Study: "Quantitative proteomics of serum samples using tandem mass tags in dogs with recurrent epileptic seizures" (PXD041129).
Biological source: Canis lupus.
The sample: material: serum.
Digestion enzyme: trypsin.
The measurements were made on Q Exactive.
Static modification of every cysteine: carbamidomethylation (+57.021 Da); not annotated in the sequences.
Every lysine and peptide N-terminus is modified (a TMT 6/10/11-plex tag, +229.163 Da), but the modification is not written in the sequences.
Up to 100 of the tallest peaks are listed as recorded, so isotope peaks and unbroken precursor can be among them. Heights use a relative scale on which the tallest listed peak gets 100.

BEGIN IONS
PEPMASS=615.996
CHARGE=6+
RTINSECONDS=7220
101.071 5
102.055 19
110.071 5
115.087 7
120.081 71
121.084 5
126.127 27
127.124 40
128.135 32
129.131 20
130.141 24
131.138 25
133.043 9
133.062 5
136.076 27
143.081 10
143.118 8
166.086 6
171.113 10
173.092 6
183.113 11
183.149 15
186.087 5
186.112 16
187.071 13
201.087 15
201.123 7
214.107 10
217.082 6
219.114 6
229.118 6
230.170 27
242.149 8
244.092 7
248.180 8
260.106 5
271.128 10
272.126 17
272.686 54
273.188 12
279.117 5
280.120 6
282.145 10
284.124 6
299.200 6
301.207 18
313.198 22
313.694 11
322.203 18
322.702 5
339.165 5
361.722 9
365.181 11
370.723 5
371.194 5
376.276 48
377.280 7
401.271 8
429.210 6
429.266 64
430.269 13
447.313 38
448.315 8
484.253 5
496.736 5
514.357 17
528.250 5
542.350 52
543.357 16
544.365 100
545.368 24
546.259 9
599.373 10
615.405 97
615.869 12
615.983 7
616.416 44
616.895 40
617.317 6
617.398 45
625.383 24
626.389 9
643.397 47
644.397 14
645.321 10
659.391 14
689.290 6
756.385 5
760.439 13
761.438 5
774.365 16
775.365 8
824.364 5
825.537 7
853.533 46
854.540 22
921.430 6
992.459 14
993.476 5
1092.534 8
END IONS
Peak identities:
* 376.276 = y1 +K
* 447.313 = y2 +A
* 544.365 = y3 +P
* 272.686 = y3++
* 659.391 = y4 +D
* 760.439 = y5 +T
* 301.207 = b1 +A
* 429.266 = b2 +Q
* 542.350 = b3 +L
* 643.397 = b4 +T
* 853.533 = b6 +PL
* 625.383 = b4-H2O
* 401.271 = a2
* 514.357 = a3
* 615.405 = a4
* 825.537 = a6
* 115.087 = internal AA-CO
* 143.081 = internal AA
* 143.118 = internal AV-CO
* 171.113 = internal AV
* 173.092 = internal AT
* 183.113 = internal VT-H2O
* 201.087 = internal AE
* 201.123 = internal VT
* 217.082 = internal TD
* 219.114 = internal FA
* 229.118 = internal VE
* 242.149 = internal QL
* 260.106 = internal CV
* 272.126 = internal AAE
* 282.145 = internal PPS
* 284.124 = internal DPA
* 371.194 = internal VAAE
* 546.259 = internal PPSTY
* 645.321 = internal PPSTYV
* 101.071 = immonium Q
* 102.055 = immonium E
* 120.081 = immonium F
* 133.043 = immonium C(cam)
* 136.076 = immonium Y
* 230.170 = intact tag
* 126.127 = tag reporter
* 127.124 = tag reporter
* 128.135 = tag reporter
* 129.131 = tag reporter
* 130.141 = tag reporter
* 131.138 = tag reporter
* 121.084 = immonium F iso1
* 273.188 = y3++ iso1
* 377.280 = y1 iso1
* 430.269 = b2 iso1
* 448.315 = y2 iso1
* 543.357 = b3 iso1
* 545.368 = y3 iso1
* 626.389 = b4-H2O iso1
* 644.397 = b4 iso1
* 761.438 = y5 iso1
* 854.540 = b6 iso1
Call: AQLTPLPPSTYVEFAVAATDCVAAEVTDPAK (90%)
Calculated monoisotopic mass: 3689.9268 Da
Share of listed intensity explained: 73%
Cleavages seen: 10 of 30
From protein: Alpha-2-HS-glycoprotein (AHSG, A0A8C0P2U0)
Organism: Canis lupus
Observed mass: 3689.932 Da